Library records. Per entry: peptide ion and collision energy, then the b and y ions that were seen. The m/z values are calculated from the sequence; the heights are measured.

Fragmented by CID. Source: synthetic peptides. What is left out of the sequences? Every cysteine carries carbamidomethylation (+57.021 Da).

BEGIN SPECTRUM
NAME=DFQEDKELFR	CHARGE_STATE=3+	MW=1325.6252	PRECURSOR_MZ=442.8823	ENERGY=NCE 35
|M/Z|height|annotation|
|---|---|---|
|161.597|1|y2^2|
|175.119|100|y1|
|218.139|3|y3^2|
|263.103|13|b2|
|282.661|1|y4^2|
|322.187|14|y2|
|346.708|4|y5^2|
|382.167|2|b6^2|
|391.161|4|b3|
|404.222|7|y6^2|
|435.271|14|y3|
|446.688|1|b7^2|
|468.743|17|y7^2|
|503.230|3|b8^2|
|520.204|2|b4|
|532.772|54|y8^2|
|564.314|6|y4|
|576.764|2|b9^2|
|606.306|1|y9^2|
|635.231|4|b5|
|692.409|1|y5|
|807.436|1|y6|
|892.368|3|b7|
END SPECTRUM

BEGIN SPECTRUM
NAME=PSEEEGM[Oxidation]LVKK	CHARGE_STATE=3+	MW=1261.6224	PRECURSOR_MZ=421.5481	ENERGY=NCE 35
|M/Z|height|annotation|
|---|---|---|
|138.108|1|y2^2|
|147.113|9|y1|
|185.092|10|b2|
|187.642|1|y3^2|
|244.184|5|y4^2|
|275.208|10|y2|
|314.135|16|b3|
|317.701|9|y5^2|
|346.212|34|y6^2|
|374.276|19|y3|
|410.733|20|y7^2|
|443.177|19|b4|
|475.255|10|y8^2|
|487.360|35|y4|
|539.776|43|y9^2|
|558.766|3|b10^2|
|572.220|13|b5|
|583.292|100|y10^2|
|629.241|17|b6|
|634.396|3|y5|
|691.417|7|y6|
|776.277|8|b7|
|820.460|3|y7|
|889.361|4|b8|
|949.502|2|y8|
|988.429|5|b9|
END SPECTRUM

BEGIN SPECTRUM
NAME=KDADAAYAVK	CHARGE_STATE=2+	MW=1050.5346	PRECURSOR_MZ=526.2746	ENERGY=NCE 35
|M/Z|height|annotation|
|---|---|---|
|147.113|1|y1|
|244.129|6|b2|
|246.181|6|y2|
|251.119|1|b5^2|
|276.163|1|y5^2|
|315.166|3|b3|
|317.218|5|y3|
|368.169|2|b7^2|
|369.195|1|y7^2|
|403.688|3|b8^2|
|404.714|2|y8^2|
|430.193|13|b4|
|453.222|1|b9^2|
|462.227|2|y9^2|
|480.282|6|y4|
|501.230|2|b5|
|551.319|7|y5|
|572.267|4|b6|
|622.356|30|y6|
|735.331|8|b7|
|737.383|13|y7|
|806.368|17|b8|
|808.420|41|y8|
|905.436|31|b9|
|923.447|100|y9|
END SPECTRUM

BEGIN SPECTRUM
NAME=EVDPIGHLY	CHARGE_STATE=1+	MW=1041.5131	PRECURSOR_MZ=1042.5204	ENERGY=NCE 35
|M/Z|height|annotation|
|---|---|---|
|295.165|1|y2|
|344.145|1|b3|
|432.224|8|y3|
|441.198|1|b4|
|489.246|14|y4|
|554.282|1|b5|
|602.330|2|y5|
|611.304|2|b6|
|699.382|91|y6|
|748.362|40|b7|
|814.409|14|y7|
|861.446|100|b8|
|913.478|3|y8|
END SPECTRUM